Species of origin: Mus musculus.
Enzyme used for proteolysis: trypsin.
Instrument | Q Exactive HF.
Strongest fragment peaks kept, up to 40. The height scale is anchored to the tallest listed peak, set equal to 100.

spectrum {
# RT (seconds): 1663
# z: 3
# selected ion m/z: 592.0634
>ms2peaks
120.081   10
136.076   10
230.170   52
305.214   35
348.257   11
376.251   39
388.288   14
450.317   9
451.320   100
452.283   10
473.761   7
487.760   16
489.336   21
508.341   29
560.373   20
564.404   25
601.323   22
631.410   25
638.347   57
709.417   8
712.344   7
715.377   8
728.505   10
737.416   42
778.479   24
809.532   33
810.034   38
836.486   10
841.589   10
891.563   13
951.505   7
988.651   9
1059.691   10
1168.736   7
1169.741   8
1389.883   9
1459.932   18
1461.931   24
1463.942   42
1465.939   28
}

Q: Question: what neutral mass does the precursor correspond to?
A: Take the m/z, subtract 1.00728, multiply what remains by 3, and you get 1773.168 Da.

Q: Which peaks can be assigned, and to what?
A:
m/z 451.320: y1 +K[TMTpro]
m/z 376.251: b1 +[TMTpro]-A
m/z 489.336: b2 +L
m/z 560.373: b3 +A
m/z 631.410: b4 +A
m/z 778.479: b5 +F
m/z 891.563: b6 +L
m/z 348.257: a1
m/z 120.081: imm(F)
m/z 305.214: intact tag

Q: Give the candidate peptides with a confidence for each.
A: [TMTpro]-ALAAFLK[TMTpro]K[TMTpro]
Chance of being right: 0.99
Other possibilities: nothing close

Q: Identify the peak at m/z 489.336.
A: The peak at m/z 489.336 is the ion b2, which here means the first 2 residues (AL), charge 1+.